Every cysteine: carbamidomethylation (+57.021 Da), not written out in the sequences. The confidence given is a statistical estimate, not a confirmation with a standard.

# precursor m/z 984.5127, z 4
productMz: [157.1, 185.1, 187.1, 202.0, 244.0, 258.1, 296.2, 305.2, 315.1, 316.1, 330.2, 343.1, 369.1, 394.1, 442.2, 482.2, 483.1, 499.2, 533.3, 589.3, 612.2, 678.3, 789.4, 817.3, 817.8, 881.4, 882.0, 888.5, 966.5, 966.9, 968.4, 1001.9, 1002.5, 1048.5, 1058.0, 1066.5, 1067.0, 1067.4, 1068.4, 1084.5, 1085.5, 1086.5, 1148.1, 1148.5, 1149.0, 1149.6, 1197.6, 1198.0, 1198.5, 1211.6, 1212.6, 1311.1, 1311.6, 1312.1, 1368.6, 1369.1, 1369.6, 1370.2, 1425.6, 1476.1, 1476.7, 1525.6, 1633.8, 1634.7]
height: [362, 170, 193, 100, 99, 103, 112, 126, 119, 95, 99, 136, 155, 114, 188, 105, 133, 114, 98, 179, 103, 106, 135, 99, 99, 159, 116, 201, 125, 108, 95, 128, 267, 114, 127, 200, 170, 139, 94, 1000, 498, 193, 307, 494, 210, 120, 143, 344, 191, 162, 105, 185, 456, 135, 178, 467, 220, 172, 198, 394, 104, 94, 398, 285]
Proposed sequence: AISNNEADAVTLDGGLVYEAGLKPN[Ammonia-loss]NLKPVVAEFHGTK
Estimated probability: 35%
Competing matches: AISNNEADAVTLDGGLVYEAGLKPNN[Ammonia-loss]LKPVVAEFHGTK, 35%; none of these, 30%
Localization is not certain.
What each peak is for the first candidate: 1084.5 (y10), 1085.5 (y10 isotope), 1148.5 (y21++), 1369.1 (y26++), 1311.6 (y25++), 1633.8 (y15), 1476.1 (y28++), 157.1 (a2), 1198.0 (y22++), 1634.7 (y15 isotope), 888.5 (y8), 442.2 (y4), 589.3 (y5), 1067.0 (y20++), 185.1 (b2), 881.4 (y16++), 369.1 (b4-NH3), 789.4 (y7), 483.1 (b5-NH3), 1001.9 (y19++), 305.2 (y3), 966.5 (y18++), 966.9 (b19++), 482.2 (b5-H2O), 1212.6 (y11), 612.2 (b6-NH3), 968.4 (b10-NH3), 1525.6 (y29++)

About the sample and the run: Digestion was done with trypsin. Peptides were fragmented with HCD. The fragment scans are low resolution (about ±0.5 m/z).